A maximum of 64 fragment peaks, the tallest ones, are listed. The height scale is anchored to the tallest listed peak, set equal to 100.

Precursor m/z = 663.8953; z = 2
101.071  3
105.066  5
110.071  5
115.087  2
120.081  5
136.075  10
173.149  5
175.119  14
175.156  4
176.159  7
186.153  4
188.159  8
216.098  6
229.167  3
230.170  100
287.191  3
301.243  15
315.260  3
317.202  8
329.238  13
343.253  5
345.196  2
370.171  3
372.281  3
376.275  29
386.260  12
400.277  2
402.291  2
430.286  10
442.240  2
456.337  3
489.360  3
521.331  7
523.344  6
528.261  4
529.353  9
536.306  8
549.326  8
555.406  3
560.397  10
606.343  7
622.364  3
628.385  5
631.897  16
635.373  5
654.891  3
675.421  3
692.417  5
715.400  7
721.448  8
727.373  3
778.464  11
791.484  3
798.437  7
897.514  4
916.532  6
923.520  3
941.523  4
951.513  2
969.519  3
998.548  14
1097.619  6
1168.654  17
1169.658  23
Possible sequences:
1. [+229.1629]-VGYGPTFK[+229.1629] - 99%
Modifications: a TMT 6/10/11-plex tag on the N-terminus and a TMT 6/10/11-plex tag on K8
Chemical formula: C58[13C]8H101N11[15N]2O15
Precursor mass error: +0.9 ppm
Protein match: Autotaxin (ENPP2, A0A8C0YTW1)
Residues: 636-643
Taxon: Canis lupus
Observed mass: 1325.776 Da
Peptide ends: one end was not made by the enzyme
Order not fixed by the main ion series: P5-T6
Peaks accounted for: 120.081 = F immonium, 136.075 = Y immonium, 230.170 = tag ion, 301.243 = a1, 329.238 = b1, 376.275 = y1, 386.260 = b2, 521.331 = a3, 523.344 = y2, 549.326 = b3, 606.343 = b4, 654.891 = precursor-H2O^2, 721.448 = y4, 778.464 = y5, 923.520 = y6-H2O, 941.523 = y6, 951.513 = b7, 998.548 = y7

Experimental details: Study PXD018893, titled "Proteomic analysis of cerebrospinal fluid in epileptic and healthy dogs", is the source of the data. Organism of origin: Canis lupus familiaris. Experimental condition: material: cerebrospinal fluid. The protease used was trypsin. The instrument in this experiment was Q Exactive Plus.